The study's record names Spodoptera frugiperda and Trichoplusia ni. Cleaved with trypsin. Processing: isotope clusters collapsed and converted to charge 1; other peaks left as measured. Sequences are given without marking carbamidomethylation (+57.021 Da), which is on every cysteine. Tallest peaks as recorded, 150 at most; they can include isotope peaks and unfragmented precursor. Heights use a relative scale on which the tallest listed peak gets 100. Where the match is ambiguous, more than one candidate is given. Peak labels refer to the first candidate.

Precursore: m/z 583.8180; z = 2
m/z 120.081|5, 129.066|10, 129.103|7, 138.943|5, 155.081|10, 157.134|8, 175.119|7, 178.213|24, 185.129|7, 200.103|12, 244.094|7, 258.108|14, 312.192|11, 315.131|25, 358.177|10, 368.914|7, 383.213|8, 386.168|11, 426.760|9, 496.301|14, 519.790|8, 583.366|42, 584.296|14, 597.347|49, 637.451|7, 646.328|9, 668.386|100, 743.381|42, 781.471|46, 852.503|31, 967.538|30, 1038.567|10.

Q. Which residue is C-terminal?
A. Arginine [R].

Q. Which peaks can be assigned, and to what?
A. y6 668.386, y5 597.347, y7 781.471, y8 852.503, y9 967.538, b4 315.131, int. AAD 258.108, y4 496.301, b3 200.103, b5 386.168, b2 129.066, y10 1038.567, y8^2+ 426.760, int. AL-CO 157.134, y10^2+ 519.790, y3 383.213, y1 175.119, int. AL 185.129

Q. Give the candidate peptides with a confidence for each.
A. GAADALATLHAR (prob. 99%)

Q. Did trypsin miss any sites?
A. Missed sites: 0.

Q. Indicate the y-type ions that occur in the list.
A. y1, y3, y4, y5, y6, y7, y8, y9 and y10.

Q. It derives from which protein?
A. Prominin-like protein (LOC113494864, A0A7E5VLF8, Trichoplusia ni), residues 420 to 431.